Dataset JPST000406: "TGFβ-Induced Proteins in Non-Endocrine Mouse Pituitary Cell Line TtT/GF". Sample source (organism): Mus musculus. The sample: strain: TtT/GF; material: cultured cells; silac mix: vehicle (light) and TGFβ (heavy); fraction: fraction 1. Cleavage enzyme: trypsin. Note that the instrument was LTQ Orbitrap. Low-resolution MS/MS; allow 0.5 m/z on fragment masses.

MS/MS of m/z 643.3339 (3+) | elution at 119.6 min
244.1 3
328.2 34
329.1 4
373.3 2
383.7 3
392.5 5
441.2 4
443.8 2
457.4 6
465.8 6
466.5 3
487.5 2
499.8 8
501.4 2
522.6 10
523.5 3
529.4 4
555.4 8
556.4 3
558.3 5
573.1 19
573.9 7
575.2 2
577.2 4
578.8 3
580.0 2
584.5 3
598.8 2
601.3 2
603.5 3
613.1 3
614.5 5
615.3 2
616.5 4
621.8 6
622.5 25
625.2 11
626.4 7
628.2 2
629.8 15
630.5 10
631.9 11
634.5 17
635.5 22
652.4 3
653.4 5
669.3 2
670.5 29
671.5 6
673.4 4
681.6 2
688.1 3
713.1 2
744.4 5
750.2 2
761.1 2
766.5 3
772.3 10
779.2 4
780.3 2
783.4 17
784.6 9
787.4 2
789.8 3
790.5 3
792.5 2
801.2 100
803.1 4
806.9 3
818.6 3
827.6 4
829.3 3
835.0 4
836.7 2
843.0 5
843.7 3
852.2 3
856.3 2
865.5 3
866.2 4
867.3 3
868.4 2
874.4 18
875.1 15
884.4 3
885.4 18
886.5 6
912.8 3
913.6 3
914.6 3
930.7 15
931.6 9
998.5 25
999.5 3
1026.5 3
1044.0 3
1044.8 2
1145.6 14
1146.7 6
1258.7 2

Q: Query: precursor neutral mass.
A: The calculation (m/z − 1.00728) × 3 returns 1926.980 Da.

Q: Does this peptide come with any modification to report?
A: Yes, this peptide carries a heavy SILAC label on R16.

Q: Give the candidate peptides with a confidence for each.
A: DQEGQDVLLFIDNIFR[Label:13C(6)]
Posterior probability: 0.99
Alternative assignments: none

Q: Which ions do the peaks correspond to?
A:
mz,ion
244.1,b(2)
328.2,y(2)
441.2,y(3)
499.8,b(9)^2
522.6,y(8)^2
555.4,y(4)
556.4,y(4) M+1
558.3,b(5)
573.1,b(10)^2
578.8,y(9)^2
629.8,b(11)^2
652.4,y(5)-H2O
670.5,y(5)
671.5,y(5) M+1
673.4,b(6)
772.3,b(7)
783.4,y(6)
801.2,b(14)^2
843.0,y(14)^2
874.4,b(15)^2
885.4,b(8)
886.5,b(8) M+1
930.7,y(7)
931.6,y(7) M+1
998.5,b(9)
999.5,b(9) M+1
1145.6,b(10)
1146.7,b(10) M+1
1258.7,b(11)

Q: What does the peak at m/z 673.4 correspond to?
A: The ion b(6) accounts for m/z 673.4: the first 6 residues (DQEGQD), charge 1+.